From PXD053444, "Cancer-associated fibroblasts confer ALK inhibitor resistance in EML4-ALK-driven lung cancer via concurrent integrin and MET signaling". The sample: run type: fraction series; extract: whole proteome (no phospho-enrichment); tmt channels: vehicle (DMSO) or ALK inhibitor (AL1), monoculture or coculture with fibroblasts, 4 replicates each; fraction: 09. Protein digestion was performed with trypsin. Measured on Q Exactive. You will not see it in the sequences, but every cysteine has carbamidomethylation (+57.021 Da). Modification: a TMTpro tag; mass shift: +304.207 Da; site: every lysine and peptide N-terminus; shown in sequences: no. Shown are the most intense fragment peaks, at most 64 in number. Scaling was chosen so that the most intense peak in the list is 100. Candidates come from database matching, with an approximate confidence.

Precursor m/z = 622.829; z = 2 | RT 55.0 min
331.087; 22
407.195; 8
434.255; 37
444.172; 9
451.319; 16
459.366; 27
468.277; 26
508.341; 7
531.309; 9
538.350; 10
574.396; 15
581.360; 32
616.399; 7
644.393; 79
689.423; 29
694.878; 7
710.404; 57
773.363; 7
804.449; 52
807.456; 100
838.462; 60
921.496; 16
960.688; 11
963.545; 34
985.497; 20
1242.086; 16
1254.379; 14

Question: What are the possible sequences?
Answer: YLEQM(+15.99)QI
Estimated confidence: 0.99

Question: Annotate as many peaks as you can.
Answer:
407.195 → y3
468.277 → b1
581.360 → b2
710.404 → b3
838.462 → b4
921.496 → b5-CH4SO
985.497 → b5

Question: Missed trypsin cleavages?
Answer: No missed cleavages.

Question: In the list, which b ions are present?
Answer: b1, b2, b3, b4 and b5.

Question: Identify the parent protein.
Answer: Amyloid beta precursor like protein 2 (APLP2, Q06481), residues 757 to 763.